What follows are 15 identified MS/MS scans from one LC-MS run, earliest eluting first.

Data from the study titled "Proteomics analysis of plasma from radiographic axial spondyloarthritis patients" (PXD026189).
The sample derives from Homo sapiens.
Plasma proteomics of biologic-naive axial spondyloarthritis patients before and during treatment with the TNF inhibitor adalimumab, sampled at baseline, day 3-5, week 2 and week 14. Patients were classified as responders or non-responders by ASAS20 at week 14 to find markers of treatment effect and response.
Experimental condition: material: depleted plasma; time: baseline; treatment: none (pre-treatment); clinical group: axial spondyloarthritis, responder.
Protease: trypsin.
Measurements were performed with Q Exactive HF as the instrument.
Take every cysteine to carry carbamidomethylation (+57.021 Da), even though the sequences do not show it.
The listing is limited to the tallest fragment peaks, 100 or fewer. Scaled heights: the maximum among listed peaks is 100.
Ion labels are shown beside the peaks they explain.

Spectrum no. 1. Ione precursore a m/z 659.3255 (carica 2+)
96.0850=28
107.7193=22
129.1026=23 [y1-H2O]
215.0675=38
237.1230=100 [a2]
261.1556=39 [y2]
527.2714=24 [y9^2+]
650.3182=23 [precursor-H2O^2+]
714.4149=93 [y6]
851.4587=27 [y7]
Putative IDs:
1. TYSDHPEKVNK	0.90

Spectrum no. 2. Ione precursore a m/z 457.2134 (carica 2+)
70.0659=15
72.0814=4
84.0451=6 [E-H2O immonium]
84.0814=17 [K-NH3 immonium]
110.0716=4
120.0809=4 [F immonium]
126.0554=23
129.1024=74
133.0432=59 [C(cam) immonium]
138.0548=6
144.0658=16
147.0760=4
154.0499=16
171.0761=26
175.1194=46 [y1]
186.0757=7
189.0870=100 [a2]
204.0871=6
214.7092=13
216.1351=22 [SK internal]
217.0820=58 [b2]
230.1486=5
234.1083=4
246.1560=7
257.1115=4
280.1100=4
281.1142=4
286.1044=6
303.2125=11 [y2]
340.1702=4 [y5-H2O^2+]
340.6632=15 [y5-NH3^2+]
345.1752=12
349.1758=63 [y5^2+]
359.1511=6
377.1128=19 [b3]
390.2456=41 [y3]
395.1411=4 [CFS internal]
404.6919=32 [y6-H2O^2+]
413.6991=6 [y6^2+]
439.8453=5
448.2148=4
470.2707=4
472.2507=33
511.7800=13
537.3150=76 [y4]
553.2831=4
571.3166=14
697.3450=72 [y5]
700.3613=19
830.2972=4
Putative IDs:
1. SECFSKR	0.99

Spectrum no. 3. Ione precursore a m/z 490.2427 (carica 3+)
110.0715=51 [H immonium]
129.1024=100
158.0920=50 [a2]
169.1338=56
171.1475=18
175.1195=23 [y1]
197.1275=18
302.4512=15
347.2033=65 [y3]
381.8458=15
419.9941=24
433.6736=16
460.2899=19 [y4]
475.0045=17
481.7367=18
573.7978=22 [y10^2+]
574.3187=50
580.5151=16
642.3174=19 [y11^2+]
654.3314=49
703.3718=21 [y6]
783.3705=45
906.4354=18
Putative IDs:
1. NAHGEEKENLTAR	0.99

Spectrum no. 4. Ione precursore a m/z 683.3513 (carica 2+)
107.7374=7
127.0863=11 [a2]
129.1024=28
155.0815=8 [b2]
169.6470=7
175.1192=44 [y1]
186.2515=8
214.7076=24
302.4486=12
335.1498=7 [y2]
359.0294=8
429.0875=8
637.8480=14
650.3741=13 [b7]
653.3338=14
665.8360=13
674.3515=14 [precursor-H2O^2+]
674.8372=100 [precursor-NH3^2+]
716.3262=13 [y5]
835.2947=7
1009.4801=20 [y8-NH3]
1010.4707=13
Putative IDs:
1. GPGKGPRPFHCR	0.90

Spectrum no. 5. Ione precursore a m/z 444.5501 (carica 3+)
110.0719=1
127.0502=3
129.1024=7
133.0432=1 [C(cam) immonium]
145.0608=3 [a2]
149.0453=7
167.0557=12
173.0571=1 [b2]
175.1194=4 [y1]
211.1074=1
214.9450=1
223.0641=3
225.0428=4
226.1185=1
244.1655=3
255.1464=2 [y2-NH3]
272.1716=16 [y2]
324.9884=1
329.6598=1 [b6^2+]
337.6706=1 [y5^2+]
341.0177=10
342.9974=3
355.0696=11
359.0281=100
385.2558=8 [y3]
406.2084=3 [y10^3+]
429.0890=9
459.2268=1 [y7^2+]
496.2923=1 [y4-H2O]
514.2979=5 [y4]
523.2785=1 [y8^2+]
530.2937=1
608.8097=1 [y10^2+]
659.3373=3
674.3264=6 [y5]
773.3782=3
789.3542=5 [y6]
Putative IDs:
1. DGNKKDCELPR	0.99

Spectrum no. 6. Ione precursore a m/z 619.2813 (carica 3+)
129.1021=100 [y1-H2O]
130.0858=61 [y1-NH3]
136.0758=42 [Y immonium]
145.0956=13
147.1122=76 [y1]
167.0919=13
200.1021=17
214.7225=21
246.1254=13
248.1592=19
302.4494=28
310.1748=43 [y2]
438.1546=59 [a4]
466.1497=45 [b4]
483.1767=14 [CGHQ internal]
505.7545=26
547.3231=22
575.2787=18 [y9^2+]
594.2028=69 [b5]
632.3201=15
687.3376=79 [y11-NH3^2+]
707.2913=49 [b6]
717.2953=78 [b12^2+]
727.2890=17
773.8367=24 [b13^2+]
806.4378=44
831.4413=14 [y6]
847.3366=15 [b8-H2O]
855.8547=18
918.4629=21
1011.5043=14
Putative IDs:
1. (pyro)-QCGHQISACHRDIYK	0.99

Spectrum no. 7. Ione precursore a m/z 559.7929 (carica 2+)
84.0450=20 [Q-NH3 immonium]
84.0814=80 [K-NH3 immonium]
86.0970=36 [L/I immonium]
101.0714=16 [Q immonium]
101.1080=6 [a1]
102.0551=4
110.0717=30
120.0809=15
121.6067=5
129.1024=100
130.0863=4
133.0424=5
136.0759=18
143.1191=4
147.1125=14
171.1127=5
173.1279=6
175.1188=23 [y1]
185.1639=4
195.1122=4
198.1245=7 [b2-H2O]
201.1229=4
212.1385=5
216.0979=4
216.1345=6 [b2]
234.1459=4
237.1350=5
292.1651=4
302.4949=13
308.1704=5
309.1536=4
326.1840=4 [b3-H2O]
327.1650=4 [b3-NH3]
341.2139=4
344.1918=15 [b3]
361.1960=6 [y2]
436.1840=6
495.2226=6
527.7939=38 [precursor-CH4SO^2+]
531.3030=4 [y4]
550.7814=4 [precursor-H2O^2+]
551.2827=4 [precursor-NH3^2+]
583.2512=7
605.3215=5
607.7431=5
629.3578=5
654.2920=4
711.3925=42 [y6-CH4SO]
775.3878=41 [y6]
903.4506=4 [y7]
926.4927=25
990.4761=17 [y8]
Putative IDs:
1. KSQPM(ox)GLWR	0.99

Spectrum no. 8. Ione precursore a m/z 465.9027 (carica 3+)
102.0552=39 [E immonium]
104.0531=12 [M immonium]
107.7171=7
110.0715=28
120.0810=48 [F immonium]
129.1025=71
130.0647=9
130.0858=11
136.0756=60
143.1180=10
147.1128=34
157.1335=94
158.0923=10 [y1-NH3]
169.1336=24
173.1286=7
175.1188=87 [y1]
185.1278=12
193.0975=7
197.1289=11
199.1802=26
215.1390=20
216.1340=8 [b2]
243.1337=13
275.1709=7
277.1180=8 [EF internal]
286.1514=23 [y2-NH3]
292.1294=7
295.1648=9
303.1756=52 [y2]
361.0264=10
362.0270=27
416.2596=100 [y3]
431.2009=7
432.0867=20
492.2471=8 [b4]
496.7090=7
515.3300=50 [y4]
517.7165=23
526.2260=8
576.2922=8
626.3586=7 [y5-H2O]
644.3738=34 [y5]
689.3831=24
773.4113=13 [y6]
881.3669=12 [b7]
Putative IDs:
1. SKEFMEEVIQR	0.98

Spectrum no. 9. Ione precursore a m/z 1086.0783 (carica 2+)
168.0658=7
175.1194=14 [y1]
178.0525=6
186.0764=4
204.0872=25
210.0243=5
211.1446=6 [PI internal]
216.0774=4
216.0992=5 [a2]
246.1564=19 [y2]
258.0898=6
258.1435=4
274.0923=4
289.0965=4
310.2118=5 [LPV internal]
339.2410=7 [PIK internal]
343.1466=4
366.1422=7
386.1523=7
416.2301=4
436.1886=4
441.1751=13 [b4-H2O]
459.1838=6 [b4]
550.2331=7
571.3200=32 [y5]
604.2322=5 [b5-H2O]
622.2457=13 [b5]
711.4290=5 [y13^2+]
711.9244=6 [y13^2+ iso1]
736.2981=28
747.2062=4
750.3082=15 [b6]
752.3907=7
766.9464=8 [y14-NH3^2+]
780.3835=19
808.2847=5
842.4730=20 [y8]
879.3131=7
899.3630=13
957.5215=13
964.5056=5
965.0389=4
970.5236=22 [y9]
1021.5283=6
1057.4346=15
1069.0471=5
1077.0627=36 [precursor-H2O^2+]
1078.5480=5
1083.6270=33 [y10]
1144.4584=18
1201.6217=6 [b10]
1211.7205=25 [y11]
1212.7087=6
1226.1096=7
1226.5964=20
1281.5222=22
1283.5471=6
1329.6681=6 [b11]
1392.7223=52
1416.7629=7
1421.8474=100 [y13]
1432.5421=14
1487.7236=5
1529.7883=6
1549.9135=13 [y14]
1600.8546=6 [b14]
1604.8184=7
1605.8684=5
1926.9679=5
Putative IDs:
1. ENSQYQPIKLQGTLPVEAR	0.99

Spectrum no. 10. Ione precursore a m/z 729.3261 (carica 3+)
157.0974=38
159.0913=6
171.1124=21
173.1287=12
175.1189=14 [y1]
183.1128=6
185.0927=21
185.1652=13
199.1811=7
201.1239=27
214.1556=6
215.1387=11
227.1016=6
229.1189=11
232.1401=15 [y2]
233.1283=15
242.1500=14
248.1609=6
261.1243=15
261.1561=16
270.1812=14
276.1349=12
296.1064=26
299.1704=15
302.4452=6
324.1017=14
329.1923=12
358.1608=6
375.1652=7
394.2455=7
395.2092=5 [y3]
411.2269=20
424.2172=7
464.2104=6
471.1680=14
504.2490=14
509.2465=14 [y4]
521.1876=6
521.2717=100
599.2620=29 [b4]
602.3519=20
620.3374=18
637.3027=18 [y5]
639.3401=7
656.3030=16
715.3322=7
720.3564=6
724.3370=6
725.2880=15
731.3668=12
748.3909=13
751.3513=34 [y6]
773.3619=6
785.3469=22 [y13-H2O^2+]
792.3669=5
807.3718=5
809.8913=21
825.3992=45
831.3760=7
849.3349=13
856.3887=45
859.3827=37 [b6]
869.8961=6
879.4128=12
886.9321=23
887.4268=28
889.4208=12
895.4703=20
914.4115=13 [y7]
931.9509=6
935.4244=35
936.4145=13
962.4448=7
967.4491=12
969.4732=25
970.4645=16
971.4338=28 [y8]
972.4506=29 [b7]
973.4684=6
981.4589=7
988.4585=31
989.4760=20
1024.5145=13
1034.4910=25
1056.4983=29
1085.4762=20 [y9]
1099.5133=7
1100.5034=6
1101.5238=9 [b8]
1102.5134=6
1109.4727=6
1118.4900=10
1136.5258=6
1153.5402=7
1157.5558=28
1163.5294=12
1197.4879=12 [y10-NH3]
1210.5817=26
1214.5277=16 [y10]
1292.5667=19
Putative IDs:
1. KCYFPYLENGYNQNYGR	0.90

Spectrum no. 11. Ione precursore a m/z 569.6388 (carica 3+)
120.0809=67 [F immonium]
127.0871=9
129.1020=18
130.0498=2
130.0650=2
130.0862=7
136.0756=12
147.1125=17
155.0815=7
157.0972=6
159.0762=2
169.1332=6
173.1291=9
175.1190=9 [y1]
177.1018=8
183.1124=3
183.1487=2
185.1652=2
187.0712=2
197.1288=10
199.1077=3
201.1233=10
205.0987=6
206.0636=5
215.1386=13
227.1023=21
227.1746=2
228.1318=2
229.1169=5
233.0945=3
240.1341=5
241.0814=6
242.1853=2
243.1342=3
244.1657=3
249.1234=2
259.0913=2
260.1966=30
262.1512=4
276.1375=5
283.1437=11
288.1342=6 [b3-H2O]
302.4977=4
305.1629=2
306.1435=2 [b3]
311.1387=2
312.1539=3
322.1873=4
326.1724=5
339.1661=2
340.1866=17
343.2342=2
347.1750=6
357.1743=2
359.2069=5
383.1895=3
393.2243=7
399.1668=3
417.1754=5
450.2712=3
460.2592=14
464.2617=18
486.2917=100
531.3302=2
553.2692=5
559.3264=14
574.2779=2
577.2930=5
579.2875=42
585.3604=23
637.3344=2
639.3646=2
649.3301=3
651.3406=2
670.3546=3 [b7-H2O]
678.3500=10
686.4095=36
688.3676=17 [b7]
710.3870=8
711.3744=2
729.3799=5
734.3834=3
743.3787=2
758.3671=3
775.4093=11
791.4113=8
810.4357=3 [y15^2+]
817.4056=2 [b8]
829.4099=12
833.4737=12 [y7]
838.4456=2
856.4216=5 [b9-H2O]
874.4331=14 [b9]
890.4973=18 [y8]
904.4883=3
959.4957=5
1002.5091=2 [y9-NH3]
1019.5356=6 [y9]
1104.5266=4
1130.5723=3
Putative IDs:
1. SFAPALTEGRGKGLM(ox)R	0.90

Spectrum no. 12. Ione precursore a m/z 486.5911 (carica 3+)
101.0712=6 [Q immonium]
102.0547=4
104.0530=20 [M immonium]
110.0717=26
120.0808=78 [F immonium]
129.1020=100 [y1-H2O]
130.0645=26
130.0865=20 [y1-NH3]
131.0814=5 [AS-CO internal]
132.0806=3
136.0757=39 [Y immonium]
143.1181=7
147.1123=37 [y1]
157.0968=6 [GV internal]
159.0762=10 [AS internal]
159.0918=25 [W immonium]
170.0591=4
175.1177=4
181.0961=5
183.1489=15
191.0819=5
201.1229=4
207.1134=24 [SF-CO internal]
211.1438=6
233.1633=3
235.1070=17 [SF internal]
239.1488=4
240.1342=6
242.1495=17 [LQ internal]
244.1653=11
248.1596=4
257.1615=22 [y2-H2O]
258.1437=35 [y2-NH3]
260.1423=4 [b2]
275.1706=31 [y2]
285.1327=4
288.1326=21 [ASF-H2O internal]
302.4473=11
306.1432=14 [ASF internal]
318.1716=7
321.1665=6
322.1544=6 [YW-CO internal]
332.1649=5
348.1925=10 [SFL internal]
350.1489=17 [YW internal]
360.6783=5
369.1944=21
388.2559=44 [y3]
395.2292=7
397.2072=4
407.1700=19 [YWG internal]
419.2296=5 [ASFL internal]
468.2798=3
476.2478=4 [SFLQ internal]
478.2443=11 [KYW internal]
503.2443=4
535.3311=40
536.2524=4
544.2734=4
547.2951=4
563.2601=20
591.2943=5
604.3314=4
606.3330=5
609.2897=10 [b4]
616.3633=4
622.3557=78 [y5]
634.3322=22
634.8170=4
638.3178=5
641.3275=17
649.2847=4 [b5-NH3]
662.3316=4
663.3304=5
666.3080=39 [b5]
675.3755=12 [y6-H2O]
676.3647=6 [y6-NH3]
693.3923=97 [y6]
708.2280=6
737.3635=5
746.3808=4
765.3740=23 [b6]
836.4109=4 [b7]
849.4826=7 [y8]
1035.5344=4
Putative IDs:
1. MKYWGVASFLQK	0.99

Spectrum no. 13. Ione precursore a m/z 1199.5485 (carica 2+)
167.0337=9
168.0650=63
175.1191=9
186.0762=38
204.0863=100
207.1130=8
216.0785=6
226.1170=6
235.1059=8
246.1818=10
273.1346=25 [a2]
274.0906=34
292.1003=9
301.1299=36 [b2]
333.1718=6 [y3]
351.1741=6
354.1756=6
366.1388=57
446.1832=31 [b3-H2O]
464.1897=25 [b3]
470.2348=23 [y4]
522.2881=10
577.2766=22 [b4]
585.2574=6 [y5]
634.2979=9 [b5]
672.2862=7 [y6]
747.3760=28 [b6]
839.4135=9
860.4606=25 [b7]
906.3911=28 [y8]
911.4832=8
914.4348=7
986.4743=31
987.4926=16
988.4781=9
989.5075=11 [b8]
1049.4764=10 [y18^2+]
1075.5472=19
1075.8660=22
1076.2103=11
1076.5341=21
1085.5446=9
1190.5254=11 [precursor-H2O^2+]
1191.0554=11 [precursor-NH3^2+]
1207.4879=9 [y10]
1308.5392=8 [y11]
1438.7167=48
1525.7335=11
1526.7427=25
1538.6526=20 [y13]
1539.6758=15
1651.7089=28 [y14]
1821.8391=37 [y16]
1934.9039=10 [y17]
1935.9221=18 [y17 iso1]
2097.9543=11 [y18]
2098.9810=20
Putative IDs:
1. HYYIGIIETTWDYASDHGEK	0.99

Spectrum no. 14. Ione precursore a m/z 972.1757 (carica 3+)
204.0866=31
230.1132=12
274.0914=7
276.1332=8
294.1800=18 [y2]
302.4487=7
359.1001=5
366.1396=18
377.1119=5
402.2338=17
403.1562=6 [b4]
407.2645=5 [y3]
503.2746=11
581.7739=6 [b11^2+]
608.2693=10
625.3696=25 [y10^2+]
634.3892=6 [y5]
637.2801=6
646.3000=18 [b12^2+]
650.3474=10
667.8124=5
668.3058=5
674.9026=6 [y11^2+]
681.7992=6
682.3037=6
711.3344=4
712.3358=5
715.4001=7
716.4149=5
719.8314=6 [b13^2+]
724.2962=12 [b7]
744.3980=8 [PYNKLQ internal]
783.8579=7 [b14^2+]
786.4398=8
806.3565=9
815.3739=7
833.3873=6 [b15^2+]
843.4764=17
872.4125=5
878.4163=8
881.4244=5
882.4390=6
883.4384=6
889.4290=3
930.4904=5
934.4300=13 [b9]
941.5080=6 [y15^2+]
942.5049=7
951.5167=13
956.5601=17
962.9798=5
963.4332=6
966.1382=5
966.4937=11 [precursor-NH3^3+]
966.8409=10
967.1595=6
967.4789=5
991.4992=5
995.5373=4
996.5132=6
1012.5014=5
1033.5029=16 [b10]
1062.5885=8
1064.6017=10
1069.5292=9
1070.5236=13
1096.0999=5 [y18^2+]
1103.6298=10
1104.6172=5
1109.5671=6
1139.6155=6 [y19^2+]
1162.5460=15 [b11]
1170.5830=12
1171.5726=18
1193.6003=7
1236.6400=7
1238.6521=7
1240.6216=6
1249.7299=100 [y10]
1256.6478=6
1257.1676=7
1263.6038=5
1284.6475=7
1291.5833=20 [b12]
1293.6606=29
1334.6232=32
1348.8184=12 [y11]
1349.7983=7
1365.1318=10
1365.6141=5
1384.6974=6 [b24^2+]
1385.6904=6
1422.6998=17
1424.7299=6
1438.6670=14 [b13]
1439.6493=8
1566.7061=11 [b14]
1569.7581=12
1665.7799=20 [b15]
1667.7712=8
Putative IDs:
1. SSNNPHSPIVEEFQVPYNKLQVIFK	0.99

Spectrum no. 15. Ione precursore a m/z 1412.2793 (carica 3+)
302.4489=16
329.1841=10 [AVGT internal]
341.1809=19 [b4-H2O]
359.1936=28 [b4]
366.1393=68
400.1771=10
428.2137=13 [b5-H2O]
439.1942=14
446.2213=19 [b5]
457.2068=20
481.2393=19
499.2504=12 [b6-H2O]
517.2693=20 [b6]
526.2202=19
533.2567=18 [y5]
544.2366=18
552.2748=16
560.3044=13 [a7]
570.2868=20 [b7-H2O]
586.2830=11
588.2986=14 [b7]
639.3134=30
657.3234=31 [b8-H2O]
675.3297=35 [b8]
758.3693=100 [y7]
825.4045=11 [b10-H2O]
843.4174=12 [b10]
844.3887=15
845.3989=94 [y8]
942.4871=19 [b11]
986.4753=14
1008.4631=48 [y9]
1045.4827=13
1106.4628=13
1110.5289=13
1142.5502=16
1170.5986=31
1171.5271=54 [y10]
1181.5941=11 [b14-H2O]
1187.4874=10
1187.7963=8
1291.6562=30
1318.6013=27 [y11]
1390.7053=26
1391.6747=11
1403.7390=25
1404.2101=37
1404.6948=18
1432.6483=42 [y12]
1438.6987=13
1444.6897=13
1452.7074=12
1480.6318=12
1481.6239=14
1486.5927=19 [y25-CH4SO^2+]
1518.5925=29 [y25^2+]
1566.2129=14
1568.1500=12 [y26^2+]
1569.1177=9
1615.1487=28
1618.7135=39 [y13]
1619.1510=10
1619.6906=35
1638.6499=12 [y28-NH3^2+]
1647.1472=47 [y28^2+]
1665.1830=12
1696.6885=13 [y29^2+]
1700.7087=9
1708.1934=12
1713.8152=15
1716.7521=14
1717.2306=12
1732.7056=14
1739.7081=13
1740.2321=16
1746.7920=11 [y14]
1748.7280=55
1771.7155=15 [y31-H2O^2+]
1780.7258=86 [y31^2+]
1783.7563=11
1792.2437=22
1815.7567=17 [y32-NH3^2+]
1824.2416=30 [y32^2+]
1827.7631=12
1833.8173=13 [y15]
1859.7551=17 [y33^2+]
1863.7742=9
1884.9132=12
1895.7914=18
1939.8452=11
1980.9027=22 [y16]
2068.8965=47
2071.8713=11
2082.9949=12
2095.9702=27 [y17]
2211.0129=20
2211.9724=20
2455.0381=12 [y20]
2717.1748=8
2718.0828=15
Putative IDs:
1. GISTSAASPAVGTVGM(ox)DM(ox)DEDDDFSKWNFYYSPQSSPDK	0.99